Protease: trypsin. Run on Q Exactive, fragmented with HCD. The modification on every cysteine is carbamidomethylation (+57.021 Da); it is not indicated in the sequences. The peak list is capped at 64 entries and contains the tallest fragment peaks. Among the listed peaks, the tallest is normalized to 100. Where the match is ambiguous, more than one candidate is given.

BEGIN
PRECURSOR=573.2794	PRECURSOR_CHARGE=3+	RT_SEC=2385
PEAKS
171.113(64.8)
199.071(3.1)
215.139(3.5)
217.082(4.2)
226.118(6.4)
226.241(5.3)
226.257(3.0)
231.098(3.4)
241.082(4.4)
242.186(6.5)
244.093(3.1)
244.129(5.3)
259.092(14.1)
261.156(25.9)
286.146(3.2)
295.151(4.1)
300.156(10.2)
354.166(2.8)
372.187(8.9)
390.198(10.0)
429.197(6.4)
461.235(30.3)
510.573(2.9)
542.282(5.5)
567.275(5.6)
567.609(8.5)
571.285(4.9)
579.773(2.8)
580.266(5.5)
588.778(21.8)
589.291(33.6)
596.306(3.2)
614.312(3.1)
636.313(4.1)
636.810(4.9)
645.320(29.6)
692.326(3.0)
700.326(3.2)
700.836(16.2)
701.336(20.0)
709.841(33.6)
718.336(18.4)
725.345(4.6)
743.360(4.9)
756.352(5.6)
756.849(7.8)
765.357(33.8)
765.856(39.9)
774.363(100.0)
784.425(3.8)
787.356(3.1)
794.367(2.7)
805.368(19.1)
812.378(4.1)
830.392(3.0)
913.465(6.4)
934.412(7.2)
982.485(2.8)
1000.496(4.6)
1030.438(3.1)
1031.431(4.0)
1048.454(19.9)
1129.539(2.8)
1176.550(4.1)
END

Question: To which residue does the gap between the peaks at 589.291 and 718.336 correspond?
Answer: The peaks are 129.045 apart, matching glutamate (E) with residue mass 129.043.

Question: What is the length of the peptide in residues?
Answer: It has 15 residues.

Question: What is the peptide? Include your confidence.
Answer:
#1 GLEELKNESEQAENK	99%

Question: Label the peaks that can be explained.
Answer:
b2: 171.113
internal ES-H2O: 199.071
internal ES: 217.082
internal EE-CO: 231.098
internal EE-H2O: 241.082
internal LK: 242.186
internal NE: 244.093
y2-NH3: 244.129
internal EE: 259.092
y2: 261.156
y5-H2O^2: 286.146
y5^2: 295.151
b3: 300.156
y3-H2O: 372.187
y3: 390.198
b4: 429.197
y4: 461.235
b5: 542.282
precursor-H2O^3: 567.275
precursor-NH3^3: 567.609
y5-H2O: 571.285
y10-H2O^2: 579.773
y10-NH3^2: 580.266
y10^2: 588.778
y5: 589.291
y11-H2O^2: 636.313
y11-NH3^2: 636.810
y11^2: 645.320
y6-H2O: 700.326
y12-H2O^2: 700.836
y12-H2O^2+i: 701.336
y12^2: 709.841
y6: 718.336
y13-H2O^2: 765.357
y13-NH3^2: 765.856
y13^2: 774.363
b7: 784.425
y7-H2O: 787.356
y7: 805.368
b8: 913.465
y8: 934.412
b9-H2O: 982.485
b9: 1000.496
y9-H2O: 1030.438
y9-NH3: 1031.431
y9: 1048.454
b10: 1129.539
y10: 1176.550

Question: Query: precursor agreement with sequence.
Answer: The calculated m/z is 573.2795, so the error is -0.1 ppm.

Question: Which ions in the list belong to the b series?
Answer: b2, b3, b4, b5, b7, b8, b9 and b10.

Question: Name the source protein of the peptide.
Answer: TSA1-like protein (NAI2, Q9LSB4), residues 434 to 448; the same sequence is also encoded elsewhere (other genes: 2).